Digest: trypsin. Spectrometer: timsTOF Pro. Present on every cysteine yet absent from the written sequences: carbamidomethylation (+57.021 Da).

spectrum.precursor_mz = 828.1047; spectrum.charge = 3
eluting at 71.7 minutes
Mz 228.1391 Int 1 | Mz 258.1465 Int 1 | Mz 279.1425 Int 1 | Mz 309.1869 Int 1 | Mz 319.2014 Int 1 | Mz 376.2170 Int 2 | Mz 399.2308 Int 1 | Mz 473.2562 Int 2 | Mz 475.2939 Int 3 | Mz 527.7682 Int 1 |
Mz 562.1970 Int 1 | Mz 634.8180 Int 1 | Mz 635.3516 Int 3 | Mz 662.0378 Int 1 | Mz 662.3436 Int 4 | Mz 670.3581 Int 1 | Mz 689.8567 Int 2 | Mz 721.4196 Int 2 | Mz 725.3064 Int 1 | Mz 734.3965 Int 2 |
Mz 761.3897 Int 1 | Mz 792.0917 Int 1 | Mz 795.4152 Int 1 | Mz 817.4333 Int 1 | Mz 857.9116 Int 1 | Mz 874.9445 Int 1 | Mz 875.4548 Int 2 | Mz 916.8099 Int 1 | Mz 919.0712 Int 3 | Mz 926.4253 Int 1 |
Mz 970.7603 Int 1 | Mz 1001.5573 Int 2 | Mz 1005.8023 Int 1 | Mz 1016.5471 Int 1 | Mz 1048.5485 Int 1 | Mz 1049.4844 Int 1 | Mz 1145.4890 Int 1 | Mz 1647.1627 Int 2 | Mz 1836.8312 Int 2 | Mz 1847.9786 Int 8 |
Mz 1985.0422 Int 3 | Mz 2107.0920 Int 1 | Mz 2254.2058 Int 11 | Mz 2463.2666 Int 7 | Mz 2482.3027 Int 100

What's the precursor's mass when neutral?
That works out to 2481.292 Da: (m/z − 1.00728) × 3.

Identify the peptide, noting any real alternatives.
IDLGVHVDGFISNVAHSFVVGATK
Assignment confidence: 99%
Not ruled out: n/a

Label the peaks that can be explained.
precursor 2482.3027
y22 2254.2058
y18 1847.9786
b6 635.3516
y19 1985.0422
y5 475.2939
y7 721.4196
y9^2 473.2562
y4 376.2170
b20 2107.0920
y16^2 817.4333
y3 319.2014
y10 1016.5471
b4 399.2308
y17^2 874.9445

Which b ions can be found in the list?
b4, b6 and b20.

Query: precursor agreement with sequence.
Against the calculated m/z of 828.1078, the error is -3.8 ppm.